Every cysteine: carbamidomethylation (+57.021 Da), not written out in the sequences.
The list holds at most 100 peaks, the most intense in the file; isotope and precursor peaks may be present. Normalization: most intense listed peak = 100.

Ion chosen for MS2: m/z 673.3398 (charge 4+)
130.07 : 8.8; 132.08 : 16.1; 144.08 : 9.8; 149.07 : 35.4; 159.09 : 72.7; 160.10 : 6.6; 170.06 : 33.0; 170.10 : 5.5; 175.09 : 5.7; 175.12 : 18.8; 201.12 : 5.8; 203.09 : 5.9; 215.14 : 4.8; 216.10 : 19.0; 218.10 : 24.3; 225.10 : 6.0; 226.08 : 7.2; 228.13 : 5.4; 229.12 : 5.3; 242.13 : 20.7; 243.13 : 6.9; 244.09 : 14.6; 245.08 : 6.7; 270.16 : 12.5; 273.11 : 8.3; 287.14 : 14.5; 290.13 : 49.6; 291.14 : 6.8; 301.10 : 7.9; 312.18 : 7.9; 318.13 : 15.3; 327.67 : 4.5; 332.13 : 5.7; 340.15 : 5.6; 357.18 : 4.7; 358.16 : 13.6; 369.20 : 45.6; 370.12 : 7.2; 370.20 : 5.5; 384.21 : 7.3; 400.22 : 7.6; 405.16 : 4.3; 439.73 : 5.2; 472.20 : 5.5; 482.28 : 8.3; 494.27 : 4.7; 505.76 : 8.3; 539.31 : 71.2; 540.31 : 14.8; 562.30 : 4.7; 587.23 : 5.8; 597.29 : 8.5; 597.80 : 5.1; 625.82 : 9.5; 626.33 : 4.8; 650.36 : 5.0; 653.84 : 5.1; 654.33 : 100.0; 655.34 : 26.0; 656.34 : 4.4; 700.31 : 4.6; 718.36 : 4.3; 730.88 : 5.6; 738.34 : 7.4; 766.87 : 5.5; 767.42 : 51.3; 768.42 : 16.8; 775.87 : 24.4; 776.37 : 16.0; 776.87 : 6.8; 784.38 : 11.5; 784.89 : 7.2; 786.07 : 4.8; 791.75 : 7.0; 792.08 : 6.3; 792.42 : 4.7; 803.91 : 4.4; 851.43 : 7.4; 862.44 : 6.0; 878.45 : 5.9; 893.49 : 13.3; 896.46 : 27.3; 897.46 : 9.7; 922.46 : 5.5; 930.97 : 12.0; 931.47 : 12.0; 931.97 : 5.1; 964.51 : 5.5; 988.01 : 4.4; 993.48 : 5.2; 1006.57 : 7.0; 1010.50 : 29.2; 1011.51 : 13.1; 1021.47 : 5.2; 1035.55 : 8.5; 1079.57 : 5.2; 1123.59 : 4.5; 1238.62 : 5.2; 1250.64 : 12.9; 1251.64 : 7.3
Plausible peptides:
- WMSQALIHSGVIEDLNELDGIGHR, 99%
Molecular formula: C117H184N34O37S; Precursor error: +0.7 ppm; Share of listed intensity explained: 75%; Bonds covered: 16 of 23; Protein: Acetate kinase (ackA, A0AA86ALM5); Observed mass: 2689.330 Da; Stretches of unproven order: W1-M2, A5-I7, S9-E13
Assigned peaks: y1 at 175.12, y2 at 312.18, y3 at 369.20, y4 at 482.28, y5 at 539.31, y5^2+ at 270.16, y6 at 654.33, y6^2+ at 327.67, y7 at 767.42, y7^2+ at 384.21, y8 at 896.46, y9 at 1010.50, y9^2+ at 505.76, y10 at 1123.59, y10^2+ at 562.30, y11 at 1238.62, y16^2+ at 862.44, y17^2+ at 930.97, y20^2+ at 1079.57, y22^3+ at 791.75, b2 at 318.13, b3 at 405.16, b14^2+ at 784.38, y8-H2O at 878.45, y8-H2O^2+ at 439.73, y9-NH3 at 993.48, y17-NH3^2+ at 922.46, b5-NH3 at 587.23, b6-NH3 at 700.31, b11-NH3^2+ at 597.29, b12-NH3^2+ at 653.84, b13-NH3^2+ at 718.36, b14-NH3^2+ at 775.87, a2 at 290.13, int DL-CO at 201.12, int IE-CO at 215.14, int SQ at 216.10, int NE-H2O at 226.08, int LN at 228.13, int DL at 229.12, int IE at 243.13, int NE at 244.09, int ED at 245.08, int SQA at 287.14, int IED-H2O at 340.15, int LNE at 357.18, int IED at 358.16, int SQAL at 400.22, int EDLN at 472.20, imm(W) at 159.09, imm(W) isotope at 160.10, a2 isotope at 291.14, y3 isotope at 370.20, y5 isotope at 540.31, b11-NH3^2+ isotope at 597.80, y6 isotope at 655.34, y6 2nd isotope at 656.34, y7 isotope at 768.42, b14-NH3^2+ isotope at 776.37, b14-NH3^2+ 2nd isotope at 776.87, b14^2+ isotope at 784.89, y22^3+ isotope at 792.08, y22^3+ 2nd isotope at 792.42, y8 isotope at 897.46, y17^2+ isotope at 931.47, y17^2+ 2nd isotope at 931.97, y9 isotope at 1011.51

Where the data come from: The study covers Sulfurospirillum multivorans and Sulfurospirillum cavolei NBRC 109482. The proteins were cleaved with trypsin. Run on Orbitrap Fusion, fragmented with HCD.